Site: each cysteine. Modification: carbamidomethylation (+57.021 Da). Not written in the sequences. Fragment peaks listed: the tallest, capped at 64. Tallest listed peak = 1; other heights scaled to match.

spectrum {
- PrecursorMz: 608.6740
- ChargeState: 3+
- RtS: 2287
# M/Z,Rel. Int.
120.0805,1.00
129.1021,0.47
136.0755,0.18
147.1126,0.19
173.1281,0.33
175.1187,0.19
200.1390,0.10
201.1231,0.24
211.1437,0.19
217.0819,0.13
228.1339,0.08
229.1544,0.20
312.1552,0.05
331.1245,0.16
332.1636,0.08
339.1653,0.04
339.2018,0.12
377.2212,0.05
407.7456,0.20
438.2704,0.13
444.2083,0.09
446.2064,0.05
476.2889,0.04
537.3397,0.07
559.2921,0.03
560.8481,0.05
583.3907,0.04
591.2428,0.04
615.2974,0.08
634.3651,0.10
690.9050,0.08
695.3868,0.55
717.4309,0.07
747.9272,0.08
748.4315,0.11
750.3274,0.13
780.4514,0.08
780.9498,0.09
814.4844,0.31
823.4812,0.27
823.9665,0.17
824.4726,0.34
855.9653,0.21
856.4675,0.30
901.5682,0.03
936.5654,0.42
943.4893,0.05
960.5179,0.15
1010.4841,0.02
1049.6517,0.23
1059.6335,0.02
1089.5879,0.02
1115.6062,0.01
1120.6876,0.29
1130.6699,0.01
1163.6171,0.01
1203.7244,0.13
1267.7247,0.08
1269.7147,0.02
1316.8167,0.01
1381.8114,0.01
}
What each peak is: y1 at 175.1187, y5 at 695.3868, y6 at 823.4812, y7 at 936.5654, y8 at 1049.6517, y9 at 1120.6876, y9^2 at 560.8481, y10 at 1267.7247, y10^2 at 634.3651, y11^2 at 690.9050, y12^2 at 747.9272, y14^2 at 855.9653, b2 at 201.1231, b4 at 444.2083, y10-CH4SO at 1203.7244, y14-CH4SO^2 at 823.9665, b3-H2O at 312.1552, a2 at 173.1281, int NL-CO at 200.1390, int SE at 217.0819, int NL at 228.1339, int SEN at 331.1245, int LM[Oxidation]A at 332.1636, int NLM[Oxidation]A at 446.2064, imm. F at 120.0805, imm. Y at 136.0755, y12^2+i at 748.4315, y14^2+i at 856.4675
Suggested sequence: ISENLM[Oxidation]AIIKPYFLR (high)
Modified residues: oxidation on M6
Chemical formula: C85H138N20O22S
Monoisotopic mass: 1823.0015 Da
Mass error: -0.7 ppm
Backbone bonds with an ion: 11 of 14
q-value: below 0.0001
Taxon: Homo sapiens
Neutral mass: 1823.000 Da
Stretches of unproven order: P11-L14

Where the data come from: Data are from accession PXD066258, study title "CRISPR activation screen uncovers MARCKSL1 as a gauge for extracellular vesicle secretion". Species sampled: Homo sapiens. The study asks how cells balance plasma membrane budding and late endosome fusion in extracellular vesicle release, following up a CRISPRa screen that identified MARCKSL1 as a regulator of CD63 surface display. These runs are gel bands from TurboID proximity biotinylation pull-downs used to find MARCKSL1 interaction partners in human cells. The proteins underwent trypsin digestion. Frag. method: HCD.